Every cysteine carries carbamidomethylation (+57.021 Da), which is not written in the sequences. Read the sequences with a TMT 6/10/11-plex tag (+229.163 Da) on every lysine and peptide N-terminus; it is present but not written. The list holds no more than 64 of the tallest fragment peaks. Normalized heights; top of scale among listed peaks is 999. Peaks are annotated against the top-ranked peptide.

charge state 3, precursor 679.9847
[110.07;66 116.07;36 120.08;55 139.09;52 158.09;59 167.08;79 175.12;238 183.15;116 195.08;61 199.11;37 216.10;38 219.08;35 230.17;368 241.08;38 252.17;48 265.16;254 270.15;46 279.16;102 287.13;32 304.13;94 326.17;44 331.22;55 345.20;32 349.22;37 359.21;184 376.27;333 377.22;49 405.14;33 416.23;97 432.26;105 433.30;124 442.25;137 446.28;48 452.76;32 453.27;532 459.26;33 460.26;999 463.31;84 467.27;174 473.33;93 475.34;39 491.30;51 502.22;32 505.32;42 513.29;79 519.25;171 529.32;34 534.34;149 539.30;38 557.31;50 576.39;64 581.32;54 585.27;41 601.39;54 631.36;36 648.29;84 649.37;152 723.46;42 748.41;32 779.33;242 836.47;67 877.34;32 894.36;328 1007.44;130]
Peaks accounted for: 158.09 [y1-NH3], 175.12 [y1], 199.11 [internal TP], 216.10 [internal SQ], 230.17 [cleaved tag], 287.13 [y2-NH3], 326.17 [internal PID], 331.22 [a1], 359.21 [b1], 432.26 [a2], 442.25 [b2-H2O], 460.26 [b2], 502.22 [y4-NH3], 519.25 [y4], 529.32 [a3], 539.30 [b3-H2O], 557.31 [b3], 648.29 [y5], 779.33 [y6], 836.47 [b6-H3PO4], 877.34 [y7-NH3], 894.36 [y7], 1007.44 [y8]
Potential peptides:
* ETPPLS[+79.9663]PIDMESQER 99%
Modifications: phosphorylation on S6 | Formula: C80[13C]4H138N20[15N]O33PS | Calculated mass: 2036.9329 Da | Explained intensity: 49% | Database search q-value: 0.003 | Source protein: Transcription factor Jun (JUN, P05412) | Neutral mass: 2036.932 Da | Specificity: one end was not made by the enzyme | Residues the ladder does not order: P4-P7, S12-E14

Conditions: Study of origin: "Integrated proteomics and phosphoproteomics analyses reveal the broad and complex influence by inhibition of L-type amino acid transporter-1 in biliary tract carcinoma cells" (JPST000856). This sample is of Homo sapiens origin. Recorded for this sample: strain: HuCCT1; material: biliary tract cancer cells; extract: IMAC phosphopeptide enrichment. Proteolysis was carried out with trypsin. Acquired on Q Exactive.